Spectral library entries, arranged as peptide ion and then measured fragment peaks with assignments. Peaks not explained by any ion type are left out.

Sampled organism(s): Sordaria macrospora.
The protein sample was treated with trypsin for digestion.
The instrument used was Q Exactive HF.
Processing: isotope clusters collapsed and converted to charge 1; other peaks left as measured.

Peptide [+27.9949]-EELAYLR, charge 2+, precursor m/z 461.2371
pk 84.045 15 <imm. E-H2O>
pk 86.097 74 <imm. L/I>
pk 102.055 39 <imm. E>
pk 112.087 2 <imm. R-NH3>
pk 130.050 8 <a1>
pk 136.076 14 <imm. Y>
pk 157.134 2 <int(LA-CO)>
pk 158.045 5 <b1>
pk 158.092 3 <y1-NH3>
pk 175.119 38 <y1>
pk 185.129 2 <int(LA)>
pk 207.113 3 <int(AY-CO)>
pk 235.108 6 <int(AY)>
pk 269.078 13 <b2-H2O>
pk 271.177 9 <y2-NH3>
pk 287.088 27 <b2>
pk 288.204 12 <y2>
pk 372.175 3 <a3>
pk 400.174 9 <b3>
pk 434.243 3 <y3-NH3>
pk 451.268 41 <y3>
pk 522.304 100 <y4>
pk 635.389 30 <y5>
Certainty: 85%